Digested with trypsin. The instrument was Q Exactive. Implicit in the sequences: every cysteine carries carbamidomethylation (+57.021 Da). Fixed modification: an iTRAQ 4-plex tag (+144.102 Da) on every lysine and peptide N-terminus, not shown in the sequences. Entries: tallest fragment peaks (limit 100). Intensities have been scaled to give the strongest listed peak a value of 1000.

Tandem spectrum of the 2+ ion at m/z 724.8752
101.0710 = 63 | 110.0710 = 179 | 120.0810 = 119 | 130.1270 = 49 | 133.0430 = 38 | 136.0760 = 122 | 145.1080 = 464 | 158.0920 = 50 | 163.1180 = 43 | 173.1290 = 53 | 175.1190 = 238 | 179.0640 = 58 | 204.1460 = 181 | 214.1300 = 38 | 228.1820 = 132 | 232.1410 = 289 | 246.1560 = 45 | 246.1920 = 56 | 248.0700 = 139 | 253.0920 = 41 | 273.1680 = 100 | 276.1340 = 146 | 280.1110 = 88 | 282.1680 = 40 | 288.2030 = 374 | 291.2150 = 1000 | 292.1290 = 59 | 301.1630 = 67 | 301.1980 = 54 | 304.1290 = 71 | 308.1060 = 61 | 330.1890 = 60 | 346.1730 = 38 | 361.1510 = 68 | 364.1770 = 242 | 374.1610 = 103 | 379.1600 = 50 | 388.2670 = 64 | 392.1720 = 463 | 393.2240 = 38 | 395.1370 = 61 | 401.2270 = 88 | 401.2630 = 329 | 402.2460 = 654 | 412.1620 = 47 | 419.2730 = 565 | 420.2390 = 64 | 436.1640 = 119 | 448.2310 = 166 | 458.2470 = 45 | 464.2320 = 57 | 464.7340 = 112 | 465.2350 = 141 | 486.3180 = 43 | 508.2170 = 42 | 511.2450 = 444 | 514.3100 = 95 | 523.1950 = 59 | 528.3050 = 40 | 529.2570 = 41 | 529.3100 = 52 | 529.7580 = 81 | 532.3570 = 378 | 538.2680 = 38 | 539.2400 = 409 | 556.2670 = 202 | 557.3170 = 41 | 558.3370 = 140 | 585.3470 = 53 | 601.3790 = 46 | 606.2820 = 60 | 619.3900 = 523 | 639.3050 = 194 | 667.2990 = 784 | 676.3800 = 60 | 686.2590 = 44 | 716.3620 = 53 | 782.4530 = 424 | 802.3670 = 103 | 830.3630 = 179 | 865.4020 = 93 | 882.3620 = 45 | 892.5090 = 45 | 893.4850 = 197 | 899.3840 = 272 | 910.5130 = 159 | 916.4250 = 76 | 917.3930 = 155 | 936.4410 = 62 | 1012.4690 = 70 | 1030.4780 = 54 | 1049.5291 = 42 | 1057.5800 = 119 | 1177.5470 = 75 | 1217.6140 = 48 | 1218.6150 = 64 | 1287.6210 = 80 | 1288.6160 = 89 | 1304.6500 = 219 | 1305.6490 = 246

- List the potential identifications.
  SCFQYSIQK
Match probability: 99%

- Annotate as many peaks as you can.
  101.07	imm. Q
120.08	imm. F
133.04	imm. C(cam)
136.08	imm. Y
145.11	intact tag
204.15	a1
232.14	b1
276.13	internal FQ
280.11	internal CF-CO
291.22	y1
292.13	internal QY
308.11	internal CF
361.15	internal QYS-H2O
364.18	a2
374.16	b2-H2O
379.16	internal QYS
392.17	b2
401.26	y2-H2O
402.25	y2-NH3
419.27	y2
436.16	internal CFQ
511.25	a3
532.36	y3
539.24	b3
601.38	y4-H2O
619.39	y4
639.31	a4
667.30	b4
716.36	precursor-NH3^2
782.45	y5
802.37	a5
830.36	b5
892.51	y6-H2O
893.49	y6-NH3
899.38	b6-H2O
910.51	y6
917.39	b6
1012.47	b7-H2O
1030.48	b7
1057.58	y7
1217.61	y8
1218.62	y8 isotope

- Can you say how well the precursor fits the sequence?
  Theoretical m/z 724.8759; mass error -1.0 ppm.

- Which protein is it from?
  Isocitrate dehydrogenase [NADP], mitochondrial (Idh2, P54071), residues 234 to 242.